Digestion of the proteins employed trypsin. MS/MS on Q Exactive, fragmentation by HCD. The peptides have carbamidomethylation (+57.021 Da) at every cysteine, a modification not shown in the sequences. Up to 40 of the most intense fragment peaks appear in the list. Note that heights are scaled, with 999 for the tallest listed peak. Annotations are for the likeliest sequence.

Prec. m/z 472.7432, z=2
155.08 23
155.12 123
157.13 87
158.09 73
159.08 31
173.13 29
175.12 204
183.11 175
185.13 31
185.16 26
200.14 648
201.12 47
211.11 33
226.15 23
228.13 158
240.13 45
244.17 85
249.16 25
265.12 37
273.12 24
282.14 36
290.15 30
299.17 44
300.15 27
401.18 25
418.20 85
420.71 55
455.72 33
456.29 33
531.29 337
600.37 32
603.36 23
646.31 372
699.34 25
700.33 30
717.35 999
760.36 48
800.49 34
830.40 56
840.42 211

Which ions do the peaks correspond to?
157.13 = int LA-CO | 158.09 = y1-NH3 | 175.12 = y1 | 185.13 = int LA | 200.14 = a2 | 211.11 = b2-NH3 | 228.13 = b2 | 273.12 = y2-NH3 | 282.14 = b3-NH3 | 290.15 = y2 | 299.17 = b3 | 300.15 = int LAD | 401.18 = y3-NH3 | 418.20 = y3 | 531.29 = y4 | 646.31 = y5 | 699.34 = y6-H2O | 700.33 = y6-NH3 | 717.35 = y6

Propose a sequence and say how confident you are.
NLADLQDR - 99%

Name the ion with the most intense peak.
The ion y6 gives the peak at m/z 717.35; it corresponds to the last 6 residues (ADLQDR), charge 1+.

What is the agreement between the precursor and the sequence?
Calculated m/z 472.7434 implies an error of -0.5 ppm.